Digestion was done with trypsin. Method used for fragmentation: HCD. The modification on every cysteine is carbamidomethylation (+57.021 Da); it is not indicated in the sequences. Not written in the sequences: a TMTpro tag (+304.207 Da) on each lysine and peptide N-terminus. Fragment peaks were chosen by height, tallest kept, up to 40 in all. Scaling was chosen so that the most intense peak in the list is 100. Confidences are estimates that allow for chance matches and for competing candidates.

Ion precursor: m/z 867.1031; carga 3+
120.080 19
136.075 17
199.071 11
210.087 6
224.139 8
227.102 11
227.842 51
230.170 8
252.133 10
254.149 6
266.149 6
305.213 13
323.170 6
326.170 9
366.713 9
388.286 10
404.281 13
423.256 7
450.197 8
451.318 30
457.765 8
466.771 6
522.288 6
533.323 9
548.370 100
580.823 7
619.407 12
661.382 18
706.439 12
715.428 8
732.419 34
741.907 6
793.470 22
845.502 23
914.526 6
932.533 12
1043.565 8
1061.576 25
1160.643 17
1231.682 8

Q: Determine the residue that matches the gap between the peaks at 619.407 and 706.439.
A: The distance between the peaks is 87.032, which fits the residue mass of serine (S), 87.032.

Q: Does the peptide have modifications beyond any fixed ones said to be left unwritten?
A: Yes, it is modified: phosphorylation on S10 and phosphorylation on S11.

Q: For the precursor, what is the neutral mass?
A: 2598.287 Da, i.e. (m/z − 1.00728) × 3.

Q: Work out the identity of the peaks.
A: 305.213 tag ion | 404.281 b1 | 451.318 y1 | 533.323 b2 | 548.370 y2 | 619.407 y3 | 661.382 b3 | 706.439 y4 | 732.419 b4 | 793.470 y5 | 845.502 b5 | 914.526 b6-H2O | 932.533 b6 | 1043.565 b7-H2O | 1061.576 b7 | 1160.643 b8 | 1231.682 b9

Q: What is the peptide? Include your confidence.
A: {"VEQALSEVAS[Phospho]S[Phospho]LQSSAPK": "95%"}

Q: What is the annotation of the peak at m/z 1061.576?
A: m/z 1061.576 is labelled b7, which refers to the first 7 residues (VEQALSE), charge 1+.